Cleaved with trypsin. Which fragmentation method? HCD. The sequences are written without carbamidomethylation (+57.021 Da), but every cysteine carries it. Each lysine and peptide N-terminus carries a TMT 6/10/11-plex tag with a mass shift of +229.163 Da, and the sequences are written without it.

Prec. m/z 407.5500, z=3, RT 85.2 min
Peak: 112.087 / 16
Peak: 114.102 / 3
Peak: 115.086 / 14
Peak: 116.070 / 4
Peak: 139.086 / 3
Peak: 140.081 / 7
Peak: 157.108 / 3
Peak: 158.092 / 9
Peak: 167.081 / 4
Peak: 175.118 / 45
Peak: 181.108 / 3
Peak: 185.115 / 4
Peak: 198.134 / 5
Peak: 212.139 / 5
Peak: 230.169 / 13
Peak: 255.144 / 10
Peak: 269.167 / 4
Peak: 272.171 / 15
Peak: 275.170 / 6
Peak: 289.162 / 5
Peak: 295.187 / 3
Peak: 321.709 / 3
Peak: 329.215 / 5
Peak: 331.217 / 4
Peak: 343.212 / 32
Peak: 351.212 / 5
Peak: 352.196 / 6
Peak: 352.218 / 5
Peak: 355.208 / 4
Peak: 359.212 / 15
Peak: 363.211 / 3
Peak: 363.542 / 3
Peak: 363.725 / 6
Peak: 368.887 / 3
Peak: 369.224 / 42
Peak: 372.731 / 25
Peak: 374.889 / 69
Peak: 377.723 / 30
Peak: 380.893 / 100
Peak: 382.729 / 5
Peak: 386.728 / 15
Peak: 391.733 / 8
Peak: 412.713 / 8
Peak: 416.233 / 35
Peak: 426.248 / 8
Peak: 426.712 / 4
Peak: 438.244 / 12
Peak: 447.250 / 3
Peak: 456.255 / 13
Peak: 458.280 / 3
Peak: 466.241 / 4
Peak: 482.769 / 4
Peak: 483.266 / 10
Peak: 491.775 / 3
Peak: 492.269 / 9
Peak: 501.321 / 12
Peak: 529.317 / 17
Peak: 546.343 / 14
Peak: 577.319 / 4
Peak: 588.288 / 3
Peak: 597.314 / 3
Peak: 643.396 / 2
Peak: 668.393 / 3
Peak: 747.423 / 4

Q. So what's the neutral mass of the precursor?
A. 1219.628 Da, i.e. (m/z − 1.00728) × 3.

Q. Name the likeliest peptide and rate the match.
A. EGLRS[+79.9663]PPR - 99%

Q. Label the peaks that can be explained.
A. Imm-R-NH3 (112.087); y_1-H2O (157.108); y_1-NH3 (158.092); y_1 (175.118); y_3++ (185.115); tag ion (230.169); y_2-NH3 (255.144); y_2 (272.171); a_1 (331.217); b_4++ (343.212); y_3-H2O (351.212); y_3-NH3 (352.196); b_1 (359.212); y_3 (369.224); parent-H3PO4+++ (374.889); b_5-H3PO4++ (377.723); y_7-H3PO4++ (382.729); b_2 (416.233); b_6-H3PO4++ (426.248); b_5++ (426.712); y_4-H3PO4 (438.244); a_3 (501.321); b_3 (529.317); b_4-NH3 (668.393)